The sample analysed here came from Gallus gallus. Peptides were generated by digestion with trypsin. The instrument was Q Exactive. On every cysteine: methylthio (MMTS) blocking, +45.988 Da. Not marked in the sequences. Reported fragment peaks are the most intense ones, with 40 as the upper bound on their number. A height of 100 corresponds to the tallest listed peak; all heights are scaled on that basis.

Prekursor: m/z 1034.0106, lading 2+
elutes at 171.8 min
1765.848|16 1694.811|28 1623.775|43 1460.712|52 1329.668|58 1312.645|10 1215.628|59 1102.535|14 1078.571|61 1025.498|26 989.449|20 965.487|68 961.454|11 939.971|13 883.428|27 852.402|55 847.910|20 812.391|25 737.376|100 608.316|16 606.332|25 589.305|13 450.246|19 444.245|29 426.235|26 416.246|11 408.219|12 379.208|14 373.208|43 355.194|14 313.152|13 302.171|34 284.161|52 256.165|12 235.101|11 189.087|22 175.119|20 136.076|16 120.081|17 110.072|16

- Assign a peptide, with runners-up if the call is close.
  1) STIAAYMNHLIDMGVAGFR [99%]

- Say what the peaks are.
  175.119 = y1, 379.208 = y3, 450.246 = y4, 606.332 = y6, 737.376 = y7, 965.487 = y9, 1078.571 = y10, 1329.668 = y12, 1460.712 = y13, 1623.775 = y14, 812.391 = y14^2, 1694.811 = y15, 847.910 = y15^2, 1765.848 = y16, 883.428 = y16^2, 939.971 = y17^2, 189.087 = b2, 302.171 = b3, 373.208 = b4, 444.245 = b5, 989.449 = b9, 1102.535 = b10, 1215.628 = b11, 608.316 = b11^2, 284.161 = b3-H2O, 355.194 = b4-H2O, 426.235 = b5-H2O, 1312.645 = b12-H2O, 961.454 = a9, 1025.498 = parent-NH3^2, 256.165 = internal IAA, 110.072 = imm H, 120.081 = imm F, 136.076 = imm Y

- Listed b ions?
  b2, b3, b4, b5, b9, b10 and b11.

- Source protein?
  Alpha-amylase (amy, Q98942), residues 192 to 210; the same sequence is also encoded elsewhere (other genes: 1).